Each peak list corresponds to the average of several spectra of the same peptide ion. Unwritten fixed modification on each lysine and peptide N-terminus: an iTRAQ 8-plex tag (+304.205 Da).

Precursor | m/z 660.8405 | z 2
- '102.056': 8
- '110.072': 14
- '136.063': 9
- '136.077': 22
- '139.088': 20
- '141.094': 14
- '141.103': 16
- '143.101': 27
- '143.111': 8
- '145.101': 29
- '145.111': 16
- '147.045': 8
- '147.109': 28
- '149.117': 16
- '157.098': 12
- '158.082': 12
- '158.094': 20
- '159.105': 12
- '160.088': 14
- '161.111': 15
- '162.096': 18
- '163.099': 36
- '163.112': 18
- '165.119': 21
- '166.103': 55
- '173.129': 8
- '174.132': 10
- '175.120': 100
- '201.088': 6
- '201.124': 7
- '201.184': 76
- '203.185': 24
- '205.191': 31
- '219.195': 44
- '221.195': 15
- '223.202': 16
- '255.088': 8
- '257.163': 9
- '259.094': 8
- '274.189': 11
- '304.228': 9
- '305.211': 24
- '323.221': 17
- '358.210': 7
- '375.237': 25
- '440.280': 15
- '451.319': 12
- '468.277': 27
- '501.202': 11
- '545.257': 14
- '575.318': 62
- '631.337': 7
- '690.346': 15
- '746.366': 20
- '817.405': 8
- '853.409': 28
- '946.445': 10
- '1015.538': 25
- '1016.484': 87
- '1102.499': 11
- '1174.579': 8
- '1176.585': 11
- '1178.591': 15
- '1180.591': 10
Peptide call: YYDAETVR
Match confidence: firm
Competing matches: n/a
Formula: C52[13C]7H89N14[15N]O19 | Matched intensity: 32% | Cleavages seen: 7 of 7 | Source protein: Cysteine--tRNA ligase (cysS, P21888) | Position in protein: 283-290 | Protein's organism: Escherichia coli | Order not shown by the fragments: none
Labelled peaks:
y(1)	175.120
y(5)	575.318
y(7)	853.409
b(1)	468.277
y(3)	375.237
whole tag	305.211
imm(Y)	136.077
y(1)-NH3	158.094
b(3)	746.366
a(1)	440.280
y(6)	690.346
y(2)	274.189
b(5)	946.445
y(2)-NH3	257.163
b(4)	817.405
imm(E)	102.056
y(3)-NH3	358.210
b(2)	631.337

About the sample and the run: In terms of species, the sample is from Escherichia coli. Peptides were fragmented with HCD.